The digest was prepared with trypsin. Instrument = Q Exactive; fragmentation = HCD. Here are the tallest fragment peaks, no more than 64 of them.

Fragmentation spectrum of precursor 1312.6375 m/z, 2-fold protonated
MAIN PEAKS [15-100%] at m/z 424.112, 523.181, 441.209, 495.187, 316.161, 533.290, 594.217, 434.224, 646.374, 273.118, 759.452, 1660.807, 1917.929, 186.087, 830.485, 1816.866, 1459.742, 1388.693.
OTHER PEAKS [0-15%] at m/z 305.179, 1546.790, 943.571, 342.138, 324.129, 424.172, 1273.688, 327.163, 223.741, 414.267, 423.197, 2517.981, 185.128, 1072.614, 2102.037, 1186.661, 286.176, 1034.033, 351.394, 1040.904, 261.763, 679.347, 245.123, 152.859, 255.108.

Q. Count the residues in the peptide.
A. Peptide length = 26 residues.

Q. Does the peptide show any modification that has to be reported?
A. Yes, this peptide carries trioxidation on C4.

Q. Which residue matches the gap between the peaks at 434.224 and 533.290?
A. The peaks are 99.066 apart, matching valine (V) with residue mass 99.068.

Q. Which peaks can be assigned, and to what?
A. b4 424.112 | b5 523.181 | a5 495.187 | y5 533.290 | b6 594.217 | y4 434.224 | y6 646.374 | b3 273.118 | y7 759.452 | y16 1660.807 | y19 1917.929 | b2 186.087 | y8 830.485 | y14 1459.742 | y13 1388.693 | y3 305.179 | y15 1546.790 | y9 943.571 | y12 1273.688 | internal-AL 185.128 | y10 1072.614 | y11 1186.661 | internal-ALT 286.176 | a3 245.123 | b3-18 255.108

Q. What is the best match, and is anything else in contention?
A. {"NASC[Trioxidation]VALTGVNSADSNELALLVESAK": "90%"}

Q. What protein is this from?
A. Large ribosomal subunit protein eL8 (rpl7a, Q54ZD1, Dictyostelium discoideum), residues 217 to 242.